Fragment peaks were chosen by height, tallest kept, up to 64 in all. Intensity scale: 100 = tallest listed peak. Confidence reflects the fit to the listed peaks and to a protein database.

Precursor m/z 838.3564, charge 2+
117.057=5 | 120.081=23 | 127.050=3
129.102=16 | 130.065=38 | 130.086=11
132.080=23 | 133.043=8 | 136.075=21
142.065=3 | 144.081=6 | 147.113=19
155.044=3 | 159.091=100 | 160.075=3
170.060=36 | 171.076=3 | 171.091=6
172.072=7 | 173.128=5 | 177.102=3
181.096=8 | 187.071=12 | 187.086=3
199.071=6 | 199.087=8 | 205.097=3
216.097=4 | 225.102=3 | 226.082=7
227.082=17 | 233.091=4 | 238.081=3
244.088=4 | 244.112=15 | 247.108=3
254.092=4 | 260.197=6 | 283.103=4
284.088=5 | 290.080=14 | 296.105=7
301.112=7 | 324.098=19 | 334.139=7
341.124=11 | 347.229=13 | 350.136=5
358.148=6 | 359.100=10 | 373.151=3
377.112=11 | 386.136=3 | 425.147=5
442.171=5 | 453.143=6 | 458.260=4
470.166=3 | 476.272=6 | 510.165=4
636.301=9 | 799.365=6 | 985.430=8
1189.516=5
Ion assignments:
  120.081 immonium F
  129.102 y1-H2O
  130.086 y1-NH3
  133.043 immonium C(cam)
  136.075 immonium Y
  147.113 y1
  159.091 immonium W
  172.072 internal-GN
  177.102 internal-GF-CO
  187.071 internal-EG
  205.097 internal-GF
  260.197 y2
  283.103 internal-GNE-H2O
  290.080 internal-C[Carbamidomethyl]E
  296.105 internal-YC[Carbamidomethyl]-CO
  301.112 internal-GNE
  324.098 internal-YC[Carbamidomethyl]
  334.139 internal-EGF
  341.124 b3-NH3
  347.229 y3
  350.136 internal-GEY
  358.148 b3
  359.100 internal-C[Carbamidomethyl]ES-H2O
  377.112 internal-C[Carbamidomethyl]ES
  453.143 internal-EYC[Carbamidomethyl]
  458.260 y4-H2O
  470.166 b4-NH3
  476.272 y4
  510.165 internal-GEYC[Carbamidomethyl]
  636.301 y5
  799.365 y6
  985.430 y8
  1189.516 y10
Possible peptides:
#1 WGNEGFGEYC[Carbamidomethyl]ESLK (99%)
Mods: carbamidomethylation on C10 | Formula: C74H102N18O25S | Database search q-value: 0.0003 | Precursor neutral mass: 1674.698 Da | Order not fixed by the main ion series: W1-N3, G5-F6, G7-E8

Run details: Enzyme: trypsin. Fragmentation type: HCD.